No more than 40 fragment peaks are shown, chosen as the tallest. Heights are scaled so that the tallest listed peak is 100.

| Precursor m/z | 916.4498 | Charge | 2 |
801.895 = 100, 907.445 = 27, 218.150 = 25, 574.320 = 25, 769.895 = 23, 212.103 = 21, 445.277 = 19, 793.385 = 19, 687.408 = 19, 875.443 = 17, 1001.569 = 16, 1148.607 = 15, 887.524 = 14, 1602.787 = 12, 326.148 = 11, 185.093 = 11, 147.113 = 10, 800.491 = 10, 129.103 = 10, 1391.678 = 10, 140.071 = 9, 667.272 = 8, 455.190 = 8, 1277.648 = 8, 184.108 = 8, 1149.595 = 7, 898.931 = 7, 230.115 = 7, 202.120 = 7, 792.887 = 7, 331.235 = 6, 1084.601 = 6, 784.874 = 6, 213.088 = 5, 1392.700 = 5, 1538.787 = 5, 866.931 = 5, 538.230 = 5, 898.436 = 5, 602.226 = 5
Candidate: QTPNNEM[+15.9949]NSLLENIAK
How sure: 0.99
Other possibilities: none
Elemental formula: C75H126N22O29S; Monoisotopic mass: 1830.8782 Da; Mass error: +3.7 ppm; Intensity explained: 85%
Annotated peaks: y1 +K (147.113), y2 +A (218.150), y3 +I (331.235), y4 +N (445.277), y5 +E (574.320), y6 +L (687.408), y7 +L (800.491), y8 +S (887.524), y9 +N (1001.569), y10 +M[+15.9949] (1148.607), y11 +E (1277.648), y12 +N (1391.678), y14 +PN (1602.787), y14++ (801.895), b2 +QT (230.115), y1-H2O (129.103), y10-CH4SO (1084.601), y14-CH4SO (1538.787), y14-CH4SO++ (769.895), y14-H2O++ (792.887), y14-NH3++ (793.385), b2-H2O (212.103), b2-NH3 (213.088), b5-NH3 (538.230), b6-NH3 (667.272), a2 (202.120), precursor-H2O++ (907.445), int PNN (326.148), int PNNE (455.190), int PNNEM[+15.9949] (602.226)

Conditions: The sample material stems from Homo sapiens. The protease here was trypsin. Fragmentation technique: HCD.